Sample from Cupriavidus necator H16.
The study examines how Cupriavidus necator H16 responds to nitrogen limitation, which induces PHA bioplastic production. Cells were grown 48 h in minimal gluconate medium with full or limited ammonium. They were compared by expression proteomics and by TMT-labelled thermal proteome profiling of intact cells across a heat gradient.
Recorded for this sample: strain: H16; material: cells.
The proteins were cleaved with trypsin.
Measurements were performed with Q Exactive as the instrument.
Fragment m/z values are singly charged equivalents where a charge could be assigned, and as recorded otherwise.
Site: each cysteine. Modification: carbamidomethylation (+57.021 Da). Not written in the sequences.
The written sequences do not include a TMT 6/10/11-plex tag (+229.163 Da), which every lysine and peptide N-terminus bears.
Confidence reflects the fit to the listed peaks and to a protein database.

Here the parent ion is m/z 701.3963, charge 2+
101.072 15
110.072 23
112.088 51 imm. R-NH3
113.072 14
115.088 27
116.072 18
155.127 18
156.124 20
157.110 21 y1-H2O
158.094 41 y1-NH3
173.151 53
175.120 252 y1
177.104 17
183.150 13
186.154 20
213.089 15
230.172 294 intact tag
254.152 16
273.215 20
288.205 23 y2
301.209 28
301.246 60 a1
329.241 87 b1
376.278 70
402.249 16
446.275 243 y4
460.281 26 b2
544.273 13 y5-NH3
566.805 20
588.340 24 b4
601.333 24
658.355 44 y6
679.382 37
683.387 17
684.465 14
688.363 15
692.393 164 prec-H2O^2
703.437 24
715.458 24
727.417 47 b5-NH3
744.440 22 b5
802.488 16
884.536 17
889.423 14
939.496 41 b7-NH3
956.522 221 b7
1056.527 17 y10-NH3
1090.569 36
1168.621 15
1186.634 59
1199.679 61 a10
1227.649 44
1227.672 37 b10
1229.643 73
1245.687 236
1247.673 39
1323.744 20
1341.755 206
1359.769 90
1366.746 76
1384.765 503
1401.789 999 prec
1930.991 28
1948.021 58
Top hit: VMGARPDGTLR (confidence 0.99)
Chemical formula: C56[13C]4H105N18[15N]O17S; Monoisotopic mass: 1400.7761 Da; Intensity explained: 57%; Bond coverage: 7 of 10; Species: Cupriavidus necator; Observed mass: 1400.778 Da; Order taken from the database: G3-A4, P6-D7, G8-T9